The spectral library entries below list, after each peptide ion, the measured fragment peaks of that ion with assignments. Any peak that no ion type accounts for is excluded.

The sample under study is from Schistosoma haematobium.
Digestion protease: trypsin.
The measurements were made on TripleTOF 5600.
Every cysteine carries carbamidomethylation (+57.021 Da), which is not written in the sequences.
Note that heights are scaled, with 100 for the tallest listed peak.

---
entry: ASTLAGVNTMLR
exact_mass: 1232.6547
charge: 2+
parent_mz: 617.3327
peakList:
  - {mz: 86.097, y: 10.4, ann: "immonium L/I"}
  - {mz: 175.120, y: 6.4, ann: "y1"}
  - {mz: 185.129, y: 5.6, ann: "internal LA"}
  - {mz: 187.144, y: 12.0, ann: "internal TL-CO"}
  - {mz: 197.130, y: 9.6, ann: "internal TL-H2O"}
  - {mz: 215.138, y: 15.2, ann: "internal TL"}
  - {mz: 242.112, y: 39.9, ann: "b3-H2O"}
  - {mz: 260.123, y: 10.4, ann: "b3"}
  - {mz: 288.202, y: 7.2, ann: "y2"}
  - {mz: 355.197, y: 12.0, ann: "b4-H2O"}
  - {mz: 372.186, y: 5.6, ann: "internal GVNT"}
  - {mz: 444.245, y: 5.6, ann: "b5"}
  - {mz: 520.291, y: 12.8, ann: "y4"}
  - {mz: 634.337, y: 40.3, ann: "y5"}
  - {mz: 733.402, y: 21.4, ann: "y6"}
  - {mz: 790.425, y: 100.0, ann: "y7"}
  - {mz: 843.439, y: 4.8, ann: "y8-H2O"}
  - {mz: 861.459, y: 83.0, ann: "y8"}
  - {mz: 974.549, y: 27.0, ann: "y9"}
  - {mz: 1075.593, y: 5.8, ann: "y10"}
Certainty: 0.99